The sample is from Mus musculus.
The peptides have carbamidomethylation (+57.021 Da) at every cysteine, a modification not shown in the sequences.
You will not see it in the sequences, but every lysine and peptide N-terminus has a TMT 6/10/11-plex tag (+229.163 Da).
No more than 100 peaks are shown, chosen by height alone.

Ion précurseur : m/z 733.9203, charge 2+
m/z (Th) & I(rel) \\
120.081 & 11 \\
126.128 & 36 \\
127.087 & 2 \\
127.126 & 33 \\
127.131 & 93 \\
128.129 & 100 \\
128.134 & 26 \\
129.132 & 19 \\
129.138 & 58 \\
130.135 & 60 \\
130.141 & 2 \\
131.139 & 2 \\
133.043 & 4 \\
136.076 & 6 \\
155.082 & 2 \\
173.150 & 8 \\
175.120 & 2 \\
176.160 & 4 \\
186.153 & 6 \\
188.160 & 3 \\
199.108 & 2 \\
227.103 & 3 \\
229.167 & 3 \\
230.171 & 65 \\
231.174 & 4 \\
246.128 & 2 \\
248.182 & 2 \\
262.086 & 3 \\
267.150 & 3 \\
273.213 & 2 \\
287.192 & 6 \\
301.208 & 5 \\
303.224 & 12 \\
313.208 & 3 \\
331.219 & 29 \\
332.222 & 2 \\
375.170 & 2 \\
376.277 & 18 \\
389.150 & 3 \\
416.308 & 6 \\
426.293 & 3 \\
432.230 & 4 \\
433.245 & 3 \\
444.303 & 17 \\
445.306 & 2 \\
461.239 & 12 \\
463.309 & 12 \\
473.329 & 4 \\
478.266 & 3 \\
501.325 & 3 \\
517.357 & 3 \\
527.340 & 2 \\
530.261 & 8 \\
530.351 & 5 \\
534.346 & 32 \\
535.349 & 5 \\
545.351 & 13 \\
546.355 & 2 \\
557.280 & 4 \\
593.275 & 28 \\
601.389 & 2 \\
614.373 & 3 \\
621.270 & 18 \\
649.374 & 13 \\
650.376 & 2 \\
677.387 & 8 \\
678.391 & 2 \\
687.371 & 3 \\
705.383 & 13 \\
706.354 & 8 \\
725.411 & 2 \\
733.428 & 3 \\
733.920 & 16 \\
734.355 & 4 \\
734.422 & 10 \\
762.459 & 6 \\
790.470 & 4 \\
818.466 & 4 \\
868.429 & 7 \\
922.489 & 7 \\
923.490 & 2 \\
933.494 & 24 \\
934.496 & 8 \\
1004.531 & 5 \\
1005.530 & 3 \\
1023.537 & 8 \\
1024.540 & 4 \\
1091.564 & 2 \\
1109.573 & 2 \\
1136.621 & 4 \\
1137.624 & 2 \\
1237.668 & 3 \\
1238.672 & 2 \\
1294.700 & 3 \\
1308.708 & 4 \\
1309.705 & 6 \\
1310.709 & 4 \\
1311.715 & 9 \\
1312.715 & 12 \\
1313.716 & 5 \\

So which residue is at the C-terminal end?
K, that is, lysine.

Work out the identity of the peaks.
376.277 [y1 +K], 463.309 [y2 +S], 534.346 [y3 +A], 649.374 [y4 +N(+0.98)], 762.459 [y5 +I], 922.489 [y6 +C], 1023.537 [y7 +T], 1136.621 [y8 +L], 331.219 [b1 +T], 444.303 [b2 +L], 545.351 [b3 +T], 705.383 [b4 +C], 818.466 [b5 +I], 933.494 [b6 +N(+0.98)], 1004.531 [b7 +A], 1091.564 [b8 +S], 426.293 [b2-H2O], 527.340 [b3-H2O], 687.371 [b4-H2O], 303.224 [a1], 416.308 [a2], 517.357 [a3], 677.387 [a4], 790.470 [a5], 725.411 [parent-NH3++], 733.920 [parent++], 262.086 [int(TC)], 375.170 [int(LTC)], 389.150 [int(CIN(+0.98))], 133.043 [C(cam) immonium], 230.171 [whole tag], 126.128 [tag reporter], 127.126 [tag reporter], 127.131 [tag reporter], 128.129 [tag reporter], 128.134 [tag reporter], 129.132 [tag reporter], 129.138 [tag reporter], 130.135 [tag reporter], 130.141 [tag reporter], 131.139 [tag reporter], 231.174 [whole tag 13C], 332.222 [b1 13C], 445.306 [b2 13C], 535.349 [y3 13C], 546.355 [b3 13C], 650.376 [y4 13C], 678.391 [a4 13C], 734.422 [parent++ 13C], 923.490 [y6 13C], 934.496 [b6 13C], 1005.530 [b7 13C], 1024.540 [y7 13C], 1137.624 [y8 13C]

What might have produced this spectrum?
TLTCIN(+0.98)ASK
Confidence: 99%

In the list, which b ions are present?
b1, b2, b3, b4, b5, b6, b7 and b8.

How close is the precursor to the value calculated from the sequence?
The expected m/z is 733.9181, making the error +3.0 ppm.

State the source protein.
Seizure 6-like protein (Sez6l, Q6P1D5), residues 370 to 378.